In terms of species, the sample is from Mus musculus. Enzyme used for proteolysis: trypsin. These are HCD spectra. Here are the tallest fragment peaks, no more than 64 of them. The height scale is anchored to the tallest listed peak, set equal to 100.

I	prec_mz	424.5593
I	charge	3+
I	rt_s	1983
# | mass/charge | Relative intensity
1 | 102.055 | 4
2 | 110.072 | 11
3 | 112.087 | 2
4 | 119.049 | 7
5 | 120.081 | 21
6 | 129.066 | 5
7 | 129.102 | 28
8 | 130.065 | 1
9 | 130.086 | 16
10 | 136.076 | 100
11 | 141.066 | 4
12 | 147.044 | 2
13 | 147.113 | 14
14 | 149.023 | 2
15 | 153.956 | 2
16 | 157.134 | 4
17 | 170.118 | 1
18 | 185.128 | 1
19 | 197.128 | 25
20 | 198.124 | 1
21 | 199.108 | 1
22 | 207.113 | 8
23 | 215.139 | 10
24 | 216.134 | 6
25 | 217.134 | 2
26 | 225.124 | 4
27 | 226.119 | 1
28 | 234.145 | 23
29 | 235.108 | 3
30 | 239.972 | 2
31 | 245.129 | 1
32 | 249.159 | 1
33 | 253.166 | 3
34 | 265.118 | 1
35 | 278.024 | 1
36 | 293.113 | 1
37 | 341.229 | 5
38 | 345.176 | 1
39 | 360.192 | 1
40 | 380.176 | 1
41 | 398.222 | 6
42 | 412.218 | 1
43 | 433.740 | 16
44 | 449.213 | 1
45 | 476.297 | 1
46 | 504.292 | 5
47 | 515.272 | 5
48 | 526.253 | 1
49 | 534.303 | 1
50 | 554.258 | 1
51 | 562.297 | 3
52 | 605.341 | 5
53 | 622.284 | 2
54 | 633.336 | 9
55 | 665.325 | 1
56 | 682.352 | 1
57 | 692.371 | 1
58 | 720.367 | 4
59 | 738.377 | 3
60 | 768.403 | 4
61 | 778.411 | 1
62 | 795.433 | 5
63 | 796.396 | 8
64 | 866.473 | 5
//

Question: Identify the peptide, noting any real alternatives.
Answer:
#1 ELYALRYESK [0.99]

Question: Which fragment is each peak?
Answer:
| m/z | ion |
|---|---|
| 102.06 | a1 |
| 112.09 | R-NH3 immonium |
| 129.10 | y1-H2O |
| 130.09 | y1-NH3 |
| 136.08 | Y immonium |
| 147.11 | y1 |
| 157.13 | int AL-CO |
| 185.13 | int AL |
| 207.11 | int YA-CO |
| 215.14 | a2 |
| 216.13 | y2-H2O |
| 225.12 | b2-H2O |
| 234.15 | y2 |
| 235.11 | int YA |
| 265.12 | int YE-CO |
| 293.11 | int YE |
| 341.23 | int ALR |
| 345.18 | y3-H2O |
| 398.22 | y6++ |
| 433.74 | y7++ |
| 449.21 | int RYE |
| 504.29 | int YALR |
| 515.27 | y8++ |
| 526.25 | y4 |
| 562.30 | int LRYE |
| 665.33 | y5-NH3 |
| 682.35 | y5 |
| 778.41 | y6-NH3 |
| 795.43 | y6 |
| 866.47 | y7 |

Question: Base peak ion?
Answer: That peak, m/z 136.076, is Y immonium: the immonium ion of tyrosine.